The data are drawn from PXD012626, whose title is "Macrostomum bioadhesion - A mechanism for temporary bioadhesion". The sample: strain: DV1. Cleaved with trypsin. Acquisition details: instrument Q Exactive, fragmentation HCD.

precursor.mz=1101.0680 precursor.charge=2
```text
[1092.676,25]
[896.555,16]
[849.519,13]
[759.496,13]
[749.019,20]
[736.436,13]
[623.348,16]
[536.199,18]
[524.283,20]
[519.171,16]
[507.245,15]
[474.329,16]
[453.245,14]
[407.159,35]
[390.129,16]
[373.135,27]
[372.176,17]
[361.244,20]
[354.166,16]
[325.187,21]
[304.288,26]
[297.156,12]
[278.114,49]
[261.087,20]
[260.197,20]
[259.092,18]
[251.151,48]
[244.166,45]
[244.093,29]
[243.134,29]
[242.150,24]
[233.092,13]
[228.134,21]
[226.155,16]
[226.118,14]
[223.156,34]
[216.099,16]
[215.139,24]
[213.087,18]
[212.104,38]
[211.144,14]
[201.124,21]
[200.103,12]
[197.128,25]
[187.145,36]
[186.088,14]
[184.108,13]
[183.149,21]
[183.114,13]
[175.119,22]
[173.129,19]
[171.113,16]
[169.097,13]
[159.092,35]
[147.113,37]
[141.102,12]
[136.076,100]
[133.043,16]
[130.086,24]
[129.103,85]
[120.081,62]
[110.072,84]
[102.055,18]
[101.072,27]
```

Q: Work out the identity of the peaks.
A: 147.113: y1, 260.197: y2, 361.244: y3, 474.329: y4, 759.496: y7, 896.555: y8, 278.114: b2, 407.159: b3, 536.199: b4, 129.103: y1-H2O, 130.086: y1-NH3, 261.087: b2-NH3, 390.129: b3-NH3, 519.171: b4-NH3, 354.166: int. EEL-H2O, 372.176: int. EEL, 373.135: int. NEE, 102.055: E immonium, 110.072: H immonium, 136.076: Y immonium

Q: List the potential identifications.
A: YNEELELEDAVHTAILTLK
Certainty: 99%
Other possibilities: none